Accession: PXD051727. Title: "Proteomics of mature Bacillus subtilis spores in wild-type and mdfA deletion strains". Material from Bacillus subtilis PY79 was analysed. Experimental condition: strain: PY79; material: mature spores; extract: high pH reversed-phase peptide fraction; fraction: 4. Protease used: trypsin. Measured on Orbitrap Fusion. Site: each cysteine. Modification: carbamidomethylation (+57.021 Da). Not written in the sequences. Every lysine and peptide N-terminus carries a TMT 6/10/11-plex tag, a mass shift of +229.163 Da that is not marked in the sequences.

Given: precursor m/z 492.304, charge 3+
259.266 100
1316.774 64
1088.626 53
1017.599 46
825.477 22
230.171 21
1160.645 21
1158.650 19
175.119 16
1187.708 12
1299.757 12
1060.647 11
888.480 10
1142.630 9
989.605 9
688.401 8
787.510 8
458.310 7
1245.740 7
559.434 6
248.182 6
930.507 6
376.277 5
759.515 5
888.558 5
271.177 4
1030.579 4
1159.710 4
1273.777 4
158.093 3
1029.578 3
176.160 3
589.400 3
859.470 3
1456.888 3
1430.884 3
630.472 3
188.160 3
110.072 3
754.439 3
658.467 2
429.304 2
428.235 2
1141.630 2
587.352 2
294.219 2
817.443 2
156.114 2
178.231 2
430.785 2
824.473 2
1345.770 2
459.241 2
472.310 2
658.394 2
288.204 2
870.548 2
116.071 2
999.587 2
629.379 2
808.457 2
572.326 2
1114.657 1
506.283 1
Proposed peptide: KAETEAVLR (99%)
Mods: only the fixed ones
Calculated mass: 1473.8921 Da
Matched intensity: 31%
Bonds covered: 7 of 8
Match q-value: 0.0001
Stretches of unproven order: A6-V7
Marked peaks: 1017.599 is b5; 230.171 is cleaved tag; 175.119 is y1; 1187.708 is b7; 888.480 is y8; 989.605 is a5; 688.401 is y6; 787.510 is b3; 458.310 is y4; 559.434 is a1; 759.515 is a3; 888.558 is b4; 271.177 is y2-NH3; 1159.710 is a7; 158.093 is y1-NH3; 630.472 is a2; 658.467 is b2; 587.352 is y5; 294.219 is b1++; 817.443 is y7; 288.204 is y2; 870.548 is b4-H2O; 999.587 is b5-H2O